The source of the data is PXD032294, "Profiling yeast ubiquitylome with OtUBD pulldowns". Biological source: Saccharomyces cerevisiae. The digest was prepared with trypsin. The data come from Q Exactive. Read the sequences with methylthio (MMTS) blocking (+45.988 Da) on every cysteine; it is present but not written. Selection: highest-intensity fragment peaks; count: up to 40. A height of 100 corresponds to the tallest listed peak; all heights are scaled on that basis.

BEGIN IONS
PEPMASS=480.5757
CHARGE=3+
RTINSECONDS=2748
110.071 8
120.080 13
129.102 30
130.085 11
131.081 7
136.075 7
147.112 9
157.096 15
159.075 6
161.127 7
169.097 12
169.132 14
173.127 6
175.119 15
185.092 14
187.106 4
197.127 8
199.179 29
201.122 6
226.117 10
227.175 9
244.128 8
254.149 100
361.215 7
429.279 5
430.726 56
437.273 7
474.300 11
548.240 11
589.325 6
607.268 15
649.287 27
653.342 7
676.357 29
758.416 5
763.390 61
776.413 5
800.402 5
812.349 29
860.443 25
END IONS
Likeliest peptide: ILSADKYTGNSDR (fairly confident)
Chemical formula: C60H98N18O23 | Precursor mass error: +0.0 ppm | Share of listed intensity explained: 22% | Bond coverage: 5 of 12 | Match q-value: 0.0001 | Species: Saccharomyces cerevisiae | Precursor neutral mass: 1438.705 Da | Order not shown by the fragments: S3-K6, G9-D12
Fragment ions: y1 (175.119) | y5 (548.240) | y6 (649.287) | y7 (812.349) | y11^2 (607.268) | b2 (227.175) | a2 (199.179) | imm Y (136.075)